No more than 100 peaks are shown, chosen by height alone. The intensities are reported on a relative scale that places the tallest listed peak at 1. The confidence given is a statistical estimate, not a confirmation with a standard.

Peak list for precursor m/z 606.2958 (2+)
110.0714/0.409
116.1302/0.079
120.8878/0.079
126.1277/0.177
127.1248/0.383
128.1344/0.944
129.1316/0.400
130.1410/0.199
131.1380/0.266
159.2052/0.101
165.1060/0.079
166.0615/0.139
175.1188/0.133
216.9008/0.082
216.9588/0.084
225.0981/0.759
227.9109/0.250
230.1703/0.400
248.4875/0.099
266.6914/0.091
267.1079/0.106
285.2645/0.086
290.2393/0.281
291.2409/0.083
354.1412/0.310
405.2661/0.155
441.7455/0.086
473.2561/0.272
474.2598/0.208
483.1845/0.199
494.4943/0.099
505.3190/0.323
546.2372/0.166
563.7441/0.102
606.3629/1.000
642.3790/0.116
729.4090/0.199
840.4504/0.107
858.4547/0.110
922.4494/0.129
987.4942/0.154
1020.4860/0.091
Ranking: {"SHEESHK(tmt)E": "near certain"}
Modified residues: a TMT 6/10/11-plex tag on K7
Monoisotopic mass: 1210.5781 Da
Error: -0.9 ppm
Share of listed intensity explained: 58%
Cleavages seen: 5 of 7
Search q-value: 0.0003
Protein: Protein S100-A8 (S100A8, P05109)
Location: 86-93
Taxon: Homo sapiens
Peak assignments: 505.3190 y2 +K(tmt)E, 642.3790 y3 +H, 729.4090 y4 +S, 858.4547 y5 +E, 987.4942 y6 +E, 225.0981 b2 +SH, 354.1412 b3 +E, 483.1845 b4 +E, 840.4504 y5-H2O, 267.1079 internal HE, 110.0714 imm(H), 230.1703 intact tag, 126.1277 reporter ion, 127.1248 reporter ion, 128.1344 reporter ion, 129.1316 reporter ion, 130.1410 reporter ion, 131.1380 reporter ion

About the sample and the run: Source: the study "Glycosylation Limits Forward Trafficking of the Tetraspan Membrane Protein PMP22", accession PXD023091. The sample is from Homo sapiens. The sample was digested using trypsin. Fragmented by HCD.